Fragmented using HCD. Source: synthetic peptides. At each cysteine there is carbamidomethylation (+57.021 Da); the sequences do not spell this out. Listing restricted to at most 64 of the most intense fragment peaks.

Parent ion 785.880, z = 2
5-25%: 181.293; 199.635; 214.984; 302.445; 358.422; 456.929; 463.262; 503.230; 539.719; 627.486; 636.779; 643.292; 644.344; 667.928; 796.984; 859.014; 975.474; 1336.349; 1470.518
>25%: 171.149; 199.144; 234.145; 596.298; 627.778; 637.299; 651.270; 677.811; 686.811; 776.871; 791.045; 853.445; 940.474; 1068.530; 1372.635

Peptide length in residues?
It has 15 residues.

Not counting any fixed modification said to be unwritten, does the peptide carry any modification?
No, nothing to report.

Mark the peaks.
234.145 -> y2, 596.298 -> y5, 853.445 -> y8, 940.474 -> y9, 1068.530 -> y10, 643.292 -> y12²⁺, 1372.635 -> y13, 686.811 -> y13²⁺, 199.144 -> b2, 503.230 -> b5, 975.474 -> b10, 677.811 -> y13-H2O²⁺, 171.149 -> a2, 776.871 -> precursor-H2O²⁺

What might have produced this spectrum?
VVSGCQSSGISFQSK (prob. 99%)

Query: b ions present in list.
b2, b5 and b10.

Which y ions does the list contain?
y2, y5, y8, y9, y10, y12 and y13.